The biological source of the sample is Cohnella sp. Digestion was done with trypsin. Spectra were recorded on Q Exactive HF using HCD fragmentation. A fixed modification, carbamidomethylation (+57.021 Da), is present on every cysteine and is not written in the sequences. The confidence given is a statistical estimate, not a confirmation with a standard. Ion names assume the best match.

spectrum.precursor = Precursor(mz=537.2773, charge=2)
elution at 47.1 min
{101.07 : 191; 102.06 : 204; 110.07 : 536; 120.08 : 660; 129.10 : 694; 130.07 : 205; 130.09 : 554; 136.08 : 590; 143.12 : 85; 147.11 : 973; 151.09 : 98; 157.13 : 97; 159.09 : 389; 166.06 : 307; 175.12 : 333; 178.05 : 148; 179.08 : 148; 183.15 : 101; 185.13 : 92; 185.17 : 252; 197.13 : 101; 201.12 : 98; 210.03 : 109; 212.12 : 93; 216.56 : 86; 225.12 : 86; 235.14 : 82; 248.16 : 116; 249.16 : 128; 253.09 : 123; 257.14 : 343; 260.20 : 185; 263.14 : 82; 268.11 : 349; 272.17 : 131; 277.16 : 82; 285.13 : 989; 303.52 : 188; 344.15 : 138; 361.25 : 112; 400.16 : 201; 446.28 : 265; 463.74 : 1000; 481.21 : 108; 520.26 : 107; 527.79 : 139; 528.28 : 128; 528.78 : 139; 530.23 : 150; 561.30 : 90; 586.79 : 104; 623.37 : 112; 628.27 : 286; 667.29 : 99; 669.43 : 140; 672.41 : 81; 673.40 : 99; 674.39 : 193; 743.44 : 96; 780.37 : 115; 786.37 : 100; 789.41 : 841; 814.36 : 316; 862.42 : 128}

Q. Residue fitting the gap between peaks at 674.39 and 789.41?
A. Observed 115.02, residue mass 115.03, matched to aspartate (D).

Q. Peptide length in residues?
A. It has 8 residues.

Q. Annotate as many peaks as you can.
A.
ion	m/z
y1	147.11
y2	260.20
y3	446.28
y4	561.30
y5	674.39
y6	789.41
y7^2+	463.74
b2	285.13
b3	400.16
b5	628.27
b6	814.36
y1-18	129.10
y1-17	130.09
a2	257.14
internal HD	253.09
internal DID	344.15
internal HDID	481.21
internal DIDW	530.23
imm. H	110.07
imm. F	120.08
imm. W	159.09

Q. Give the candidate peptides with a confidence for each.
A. FHDIDWIK - 0.99

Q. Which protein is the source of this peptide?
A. Protein-export membrane protein SecF (secF, A0ABT6TGD8, Cohnella hashimotonis), residues 5 to 12.

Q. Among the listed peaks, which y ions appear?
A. y1, y2, y3, y4, y5, y6 and y7.

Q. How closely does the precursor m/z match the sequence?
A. +5.5 ppm, based on a calculated m/z of 537.2744.

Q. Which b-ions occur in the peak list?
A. b2, b3, b5 and b6.